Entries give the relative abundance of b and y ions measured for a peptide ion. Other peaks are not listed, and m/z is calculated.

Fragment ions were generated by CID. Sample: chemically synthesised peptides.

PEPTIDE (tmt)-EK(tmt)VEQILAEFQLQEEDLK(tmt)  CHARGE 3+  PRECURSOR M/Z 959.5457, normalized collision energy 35
359.21 2 = b1 | 376.28 19 = y1 | 472.79 6 = b4(2+) | 489.36 22 = y2 | 536.82 10 = b5(2+) |
593.37 31 = b6(2+) | 604.39 15 = y3 | 649.91 35 = b7(2+) | 685.43 30 = b8(2+) | 689.87 3 = y9(2+) |
716.47 4 = b2 | 733.43 27 = y4 | 749.95 80 = b9(2+) | 754.40 2 = y10(2+) | 789.91 2 = y11(2+) |
815.54 4 = b3 | 823.48 40 = b10(2+) | 846.46 8 = y12(2+) | 862.47 32 = y5 | 887.51 100 = b11(2+) |
903.00 9 = y13(2+) | 944.58 51 = b4 | 967.03 1 = y14(2+) | 990.53 25 = y6 | 1008.08 39 = b13(2+) |
1031.55 2 = y15(2+) | 1072.64 40 = b5 | 1103.61 23 = y7 | 1137.13 8 = b15(2+) | 1185.72 7 = b6 |
1194.64 18 = b16(2+) | 1231.67 10 = y8 | 1251.18 33 = b17(2+) | 1259.71 4 = y17(2+) | 1298.81 8 = b7 |
1369.85 4 = b8 | 1378.74 9 = y9 | 1498.89 7 = b9 | 1507.78 4 = y10 | 1578.82 4 = y11 |
1645.96 3 = b10 | 1774.02 2 = b11 | 1887.10 2 = b12

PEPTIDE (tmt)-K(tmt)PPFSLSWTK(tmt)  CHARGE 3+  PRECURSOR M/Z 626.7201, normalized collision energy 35
188.64 1 = y1(2+) | 294.22 15 = b1(2+) | 332.21 2 = y3(2+) | 342.74 7 = b2(2+) | 375.72 1 = y4(2+) |
376.28 35 = y1 | 391.27 1 = b3(2+) | 432.26 5 = y5(2+) | 464.80 46 = b4(2+) | 477.32 76 = y2 |
508.32 97 = b5(2+) | 564.86 79 = b6(2+) | 587.43 83 = b1 | 597.84 6 = y8(2+) | 608.38 100 = b7(2+) |
646.37 84 = y9(2+) | 663.40 57 = y3 | 701.42 20 = b8(2+) | 750.43 81 = y4 | 751.94 42 = b9(2+) |
863.52 45 = y5 | 928.60 3 = b4 | 950.55 22 = y6 | 1015.63 4 = b5 | 1097.62 4 = y7 |
1128.72 3 = b6 | 1194.67 4 = y8 | 1215.75 4 = b7 | 1291.72 27 = y9 | 1401.83 1 = b8

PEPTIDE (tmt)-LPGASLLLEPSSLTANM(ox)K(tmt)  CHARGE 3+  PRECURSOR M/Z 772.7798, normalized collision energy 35
262.16 1 = y2(2+) | 319.18 2 = y3(2+) | 343.25 21 = b1 | 376.28 39 = y1 | 405.22 6 = y5(2+) |
440.31 1 = b2 | 461.77 3 = y6(2+) | 497.33 7 = b3 | 505.28 5 = y7(2+) | 523.31 19 = y2 |
548.80 2 = y8(2+) | 568.37 7 = b4 | 597.32 89 = y9(2+) | 637.35 67 = y3 | 655.40 19 = b5 |
661.84 14 = y10(2+) | 708.39 43 = y4 | 718.39 11 = y11(2+) | 809.44 61 = y5 | 831.47 41 = y13(2+) |
874.99 5 = y14(2+) | 881.57 32 = b7 | 910.51 2 = y15(2+) | 922.52 15 = y6 | 939.02 3 = y16(2+) |
987.54 8 = y17(2+) | 994.65 31 = b8 | 1009.55 6 = y7 | 1096.59 5 = y8 | 1123.69 100 = b9 |
1193.64 54 = y9 | 1307.78 2 = b11 | 1322.68 6 = y10 | 1394.81 1 = b12 | 1435.77 2 = y11 |
1507.89 2 = b13

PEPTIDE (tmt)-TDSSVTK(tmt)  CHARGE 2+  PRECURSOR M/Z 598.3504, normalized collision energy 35
331.22 12 = b1 | 332.22 2 = y4(2+) | 376.28 23 = y1 | 433.25 5 = y6(2+) | 446.24 96 = b2 |
477.32 34 = y2 | 533.28 14 = b3 | 576.39 82 = y3 | 620.31 18 = b4 | 663.42 18 = y4 |
719.38 18 = b5 | 750.46 100 = y5 | 820.42 11 = b6 | 865.48 21 = y6

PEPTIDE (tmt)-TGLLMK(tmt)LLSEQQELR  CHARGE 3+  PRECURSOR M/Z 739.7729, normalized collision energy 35
288.20 27 = y2 | 331.22 4 = b1 | 388.24 4 = b2 | 417.25 2 = y3 | 501.32 9 = b3 |
545.30 5 = y4 | 551.86 27 = b6(2+) | 558.31 5 = y9(2+) | 608.40 52 = b7(2+) | 614.41 14 = b4 |
664.94 59 = b8(2+) | 673.36 27 = y5 | 708.46 61 = b9(2+) | 745.45 4 = b5 | 772.98 36 = b10(2+) |
802.41 18 = y6 | 837.01 12 = b11(2+) | 859.00 12 = y12(2+) | 889.44 25 = y7 | 901.04 14 = b12(2+) |
915.54 5 = y13(2+) | 944.05 23 = y14(2+) | 965.56 100 = b13(2+) | 1002.52 20 = y8 | 1022.10 38 = b14(2+) |
1102.71 7 = b6 | 1115.61 11 = y9 | 1215.79 2 = b7 | 1328.87 2 = b8

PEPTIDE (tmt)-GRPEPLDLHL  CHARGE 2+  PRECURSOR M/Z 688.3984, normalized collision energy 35
269.16 7 = y2 | 382.24 10 = y3 | 383.72 2 = b5(2+) | 440.27 1 = b6(2+) | 443.29 3 = b2 |
497.27 52 = y4 | 540.35 2 = b3 | 545.31 2 = y9(2+) | 554.32 13 = b8(2+) | 610.36 4 = y5 |
622.85 100 = b9(2+) | 669.39 12 = b4 | 707.41 7 = y6 | 879.52 3 = b6 | 933.50 4 = y8 |
994.55 40 = b7 | 1107.64 17 = b8

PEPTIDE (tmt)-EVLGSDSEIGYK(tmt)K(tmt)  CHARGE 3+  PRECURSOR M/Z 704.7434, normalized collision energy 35
359.21 20 = b1 | 367.27 3 = y2(2+) | 376.28 10 = y1 | 448.80 5 = y3(2+) | 458.28 17 = b2 |
477.31 14 = y4(2+) | 533.85 38 = y5(2+) | 571.37 16 = b3 | 598.38 3 = y6(2+) | 628.39 7 = b4 |
641.89 100 = y7(2+) | 715.42 3 = b5 | 733.53 8 = y2 | 742.92 4 = y9(2+) | 771.43 32 = y10(2+) |
827.97 31 = y11(2+) | 830.45 43 = b6 | 868.98 16 = b12(2+) | 877.51 34 = y12(2+) | 896.60 3 = y3 |
917.48 4 = b7 | 953.62 19 = y4 | 1046.52 15 = b8 | 1066.70 4 = y5 | 1159.60 5 = b9 |
1216.63 3 = b10 | 1282.78 1 = y7 | 1379.69 1 = b11 | 1397.80 1 = y8 | 1541.86 1 = y10